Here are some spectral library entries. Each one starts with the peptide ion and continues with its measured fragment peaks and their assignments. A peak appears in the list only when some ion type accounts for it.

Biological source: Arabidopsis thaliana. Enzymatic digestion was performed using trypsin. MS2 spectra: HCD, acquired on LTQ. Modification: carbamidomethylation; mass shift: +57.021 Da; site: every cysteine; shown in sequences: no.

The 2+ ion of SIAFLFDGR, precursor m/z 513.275
- (120.081 100) <imm(F)>
- (173.128 75) <a2>
- (175.119 25) <y1>
- (201.123 43) <b2>
- (232.139 26) <y2>
- (272.159 13) <b3>
- (494.234 14) <y4>
- (607.318 17) <y5>
- (754.387 16) <y6>
- (825.423 34) <y7>
Estimated probability: 0.99

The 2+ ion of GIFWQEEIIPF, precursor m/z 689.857
- (120.081 11) <imm(F)>
- (143.117 2) <a2>
- (159.091 5) <imm(W)>
- (166.086 2) <y1>
- (263.139 100) <y2>
- (318.181 3) <b3>
- (372.177 2) <int(EEI)>
- (376.223 2) <y3>
- (387.151 3) <int(QEE)>
- (462.212 2) <int(FWQ)>
- (500.234 2) <int(QEEI)>
- (890.397 3) <b7>
- (1003.485 2) <b8>
Estimated probability: 0.98

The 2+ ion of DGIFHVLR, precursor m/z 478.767
- (110.071 32) <imm(H)>
- (120.081 90) <imm(F)>
- (143.118 20) <int(GI-CO)>
- (171.113 8) <int(GI)>
- (173.056 9) <b2>
- (175.119 53) <y1>
- (258.144 23) <a3>
- (262.668 58) <y4²⁺>
- (285.133 14) <int(FH)>
- (286.137 32) <b3>
- (288.203 22) <y2>
- (336.202 65) <y5²⁺>
- (387.271 50) <y3>
- (421.255 25) <y7²⁺>
- (524.330 77) <y4>
- (671.397 100) <y5>
Estimated probability: 0.99

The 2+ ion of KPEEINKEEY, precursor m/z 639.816
- (101.108 14) <a1>
- (102.055 15) <imm(E)>
- (136.076 29) <imm(Y)>
- (182.081 43) <y1>
- (209.129 13) <b2-NH3>
- (226.155 100) <b2>
- (293.111 55) <y2-H2O>
- (337.187 12) <b3-H2O>
- (355.198 11) <b3>
- (356.144 15) <int(PEE)>
- (469.231 11) <int(PEEI)>
- (475.750 28) <b8-H2O²⁺>
- (484.754 25) <b8²⁺>
- (540.272 11) <b9-H2O²⁺>
- (540.764 15) <b9-NH3²⁺>
- (549.278 41) <b9²⁺>
- (568.264 11) <y4>
- (575.767 24) <y9²⁺>
- (597.321 19) <b5>
- (630.810 22) <p-H2O²⁺>
- (631.303 38) <p-NH3²⁺>
- (682.301 15) <y5>
- (694.349 12) <b6-NH3>
- (711.366 30) <b6>
- (839.465 17) <b7>
- (950.492 11) <b8-H2O>
- (968.497 13) <b8>
- (1150.522 27) <y9>
Estimated probability: 0.99